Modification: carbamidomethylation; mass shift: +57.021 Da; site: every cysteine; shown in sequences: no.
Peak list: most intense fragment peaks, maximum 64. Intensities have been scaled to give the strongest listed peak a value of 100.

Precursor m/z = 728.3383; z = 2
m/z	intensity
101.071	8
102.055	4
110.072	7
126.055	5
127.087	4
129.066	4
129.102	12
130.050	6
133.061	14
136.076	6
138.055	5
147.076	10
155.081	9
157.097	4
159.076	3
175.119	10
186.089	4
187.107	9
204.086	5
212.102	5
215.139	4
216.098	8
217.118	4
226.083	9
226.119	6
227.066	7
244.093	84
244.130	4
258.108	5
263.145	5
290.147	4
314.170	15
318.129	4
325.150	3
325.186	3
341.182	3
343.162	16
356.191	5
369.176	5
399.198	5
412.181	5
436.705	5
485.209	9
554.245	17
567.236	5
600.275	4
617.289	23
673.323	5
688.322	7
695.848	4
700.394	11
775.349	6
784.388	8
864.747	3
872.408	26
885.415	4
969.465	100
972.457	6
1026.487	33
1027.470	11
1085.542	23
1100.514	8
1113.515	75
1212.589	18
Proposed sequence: DQVSGPPSAPTEDR, probability 0.99
Mods: none; Molecular formula: C59H94N18O25; Calculated monoisotopic mass: 1454.6638 Da; Cleavages seen: 10 of 13; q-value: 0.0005; Protein: TFG protein (Tfg, Q9Z1A1); Protein's organism: Mus musculus; Measured neutral mass: 1454.662 Da; Order not fixed by the main ion series: D1-Q2, P10-E12
Assigned peaks: 101.071 is Q immonium, 102.055 is E immonium, 127.087 is GP-CO internal, 155.081 is GP internal, 159.076 is SA internal, 175.119 is y1, 187.107 is VS internal, 216.098 is a2, 226.083 is b2-H2O, 226.119 is VSG-H2O internal, 227.066 is b2-NH3, 244.093 is b2, 244.130 is VSG internal, 290.147 is y2, 325.150 is b3-H2O, 341.182 is VSGP internal, 343.162 is b3, 412.181 is b4-H2O, 436.705 is y8(2+), 567.236 is b6-NH3, 617.289 is y5, 688.322 is y6, 775.349 is y7, 872.408 is y8, 969.465 is y9, 1026.487 is y10, 1113.515 is y11, 1212.589 is y12

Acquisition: The sample was taken from Mus musculus. These are peptides measured without any protease digest. Run on Q Exactive.